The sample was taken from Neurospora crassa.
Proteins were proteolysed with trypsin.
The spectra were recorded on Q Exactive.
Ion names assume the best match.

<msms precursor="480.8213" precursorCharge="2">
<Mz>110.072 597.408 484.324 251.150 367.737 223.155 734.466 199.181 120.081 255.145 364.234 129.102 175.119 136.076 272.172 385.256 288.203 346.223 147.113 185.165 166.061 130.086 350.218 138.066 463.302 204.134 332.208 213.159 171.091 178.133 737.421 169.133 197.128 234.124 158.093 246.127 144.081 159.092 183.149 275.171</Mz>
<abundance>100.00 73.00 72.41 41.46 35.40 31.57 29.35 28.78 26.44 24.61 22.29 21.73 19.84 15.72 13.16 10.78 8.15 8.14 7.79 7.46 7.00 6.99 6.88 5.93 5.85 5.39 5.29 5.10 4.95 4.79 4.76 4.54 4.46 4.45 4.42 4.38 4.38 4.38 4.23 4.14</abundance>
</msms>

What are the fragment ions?
175.12	y1
272.17	y2
385.26	y3
484.32	y4
597.41	y5
734.47	y6
367.74	y6++
364.23	b3
158.09	y1-NH3
255.15	y2-NH3
346.22	b3-H2O
199.18	a2
185.17	LV-CO internal
213.16	LV internal
223.16	IH-CO internal
251.15	IH internal
350.22	HLV internal
463.30	IHLV internal
110.07	imm H

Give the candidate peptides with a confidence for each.
LIHLVLPR
Probability correct: 99%